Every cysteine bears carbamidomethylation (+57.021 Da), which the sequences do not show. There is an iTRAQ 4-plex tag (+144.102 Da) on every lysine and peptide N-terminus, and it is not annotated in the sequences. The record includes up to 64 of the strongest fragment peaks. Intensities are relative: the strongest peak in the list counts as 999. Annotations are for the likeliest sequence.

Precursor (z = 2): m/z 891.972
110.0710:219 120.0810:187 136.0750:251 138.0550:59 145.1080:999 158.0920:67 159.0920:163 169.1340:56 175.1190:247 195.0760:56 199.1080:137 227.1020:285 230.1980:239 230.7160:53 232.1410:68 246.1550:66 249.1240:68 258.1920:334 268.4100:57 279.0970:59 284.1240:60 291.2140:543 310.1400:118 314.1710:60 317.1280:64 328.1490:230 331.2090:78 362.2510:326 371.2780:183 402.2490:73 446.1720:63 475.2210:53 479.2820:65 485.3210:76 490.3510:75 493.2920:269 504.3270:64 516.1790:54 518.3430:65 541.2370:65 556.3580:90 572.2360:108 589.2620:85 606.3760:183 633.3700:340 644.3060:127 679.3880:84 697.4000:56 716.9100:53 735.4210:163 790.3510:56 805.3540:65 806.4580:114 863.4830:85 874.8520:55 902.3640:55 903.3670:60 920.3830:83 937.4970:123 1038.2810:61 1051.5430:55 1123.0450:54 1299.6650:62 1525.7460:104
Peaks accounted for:
ion	m/z
whole tag	145.1080
y1	291.2140
b1	258.1920
y2	362.2510
y3	493.2920
a1	230.1980
internal PET	328.1490
Imm-F	120.0810
y4	606.3760
y5	735.4210
y7	937.4970
internal PET-H2O	310.1400
y6	806.4580
y12	1525.7460
internal PETFN	589.2620
internal NMA	317.1280
internal NMAE	446.1720
y10	1299.6650
internal AEI	314.1710
y8	1051.5430
internal PETF	475.2210
Suggested sequence: IPETFNMAEIMAK
Estimated confidence: 99%
Also possible: none in contention
Modifications: only the fixed ones
From protein: Dynein axonemal heavy chain 17 (Dnah17, Q69Z23)
Position in protein: 4227-4239
Protein's organism: Mus musculus
Precursor neutral mass: 1781.929 Da
Residues whose order the peaks leave open: P2-E3, T4-F5

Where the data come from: The sample comes from Mus musculus. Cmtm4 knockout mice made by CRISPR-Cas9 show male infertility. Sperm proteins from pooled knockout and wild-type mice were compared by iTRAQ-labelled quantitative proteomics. Sample details: material: sperm; itraq mix: Cmtm4 knockout and wild type. Protease: trypsin. Mass spectrometer used: Q Exactive.